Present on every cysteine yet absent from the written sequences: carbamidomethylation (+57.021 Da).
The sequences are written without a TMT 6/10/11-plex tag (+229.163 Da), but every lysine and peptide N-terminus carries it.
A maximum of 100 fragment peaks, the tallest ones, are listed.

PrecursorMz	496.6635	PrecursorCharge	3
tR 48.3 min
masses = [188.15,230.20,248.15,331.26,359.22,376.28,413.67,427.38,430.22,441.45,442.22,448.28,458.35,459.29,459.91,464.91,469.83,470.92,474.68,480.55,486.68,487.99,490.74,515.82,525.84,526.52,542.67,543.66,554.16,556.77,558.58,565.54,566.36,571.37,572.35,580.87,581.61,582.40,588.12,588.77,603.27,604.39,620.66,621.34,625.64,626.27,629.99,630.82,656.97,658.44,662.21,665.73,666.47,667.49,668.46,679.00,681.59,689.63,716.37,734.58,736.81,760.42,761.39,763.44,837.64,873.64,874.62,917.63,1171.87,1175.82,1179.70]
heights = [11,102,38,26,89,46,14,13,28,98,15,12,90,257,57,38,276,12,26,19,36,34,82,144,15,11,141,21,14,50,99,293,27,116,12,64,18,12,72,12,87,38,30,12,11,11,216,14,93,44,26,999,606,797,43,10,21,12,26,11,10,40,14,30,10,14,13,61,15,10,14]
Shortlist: {"EVLPSKK": "98%"}
Formula: C60[13C]12H125N12[15N]3O17; Precursor mass error: -0.3 ppm; Share of listed intensity explained: 22%; Bonds covered: 5 of 6; Source protein: FH1/FH2 domain-containing protein 1 (FHOD1, Q9Y613); Neutral mass: 1486.969 Da; Residues the ladder does not order: S5-K6
Matched peaks: 565.54 is y6++; 459.29 is y4++; 515.82 is y5++; 571.37 is b3; 458.35 is b2; 359.22 is b1; 490.74 is parent-H2O+++; 917.63 is y4; 376.28 is y1; 668.46 is b4; 430.22 is a2; 331.26 is a1; 572.35 is b3 13C

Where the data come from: The sample under study is from Homo sapiens. Sample conditions: fraction: 17. Protein digestion was performed with trypsin. Fragmentation was carried out by CID, with Orbitrap Fusion Lumos as the instrument. Fragment m/z values are accurate only to about 0.5.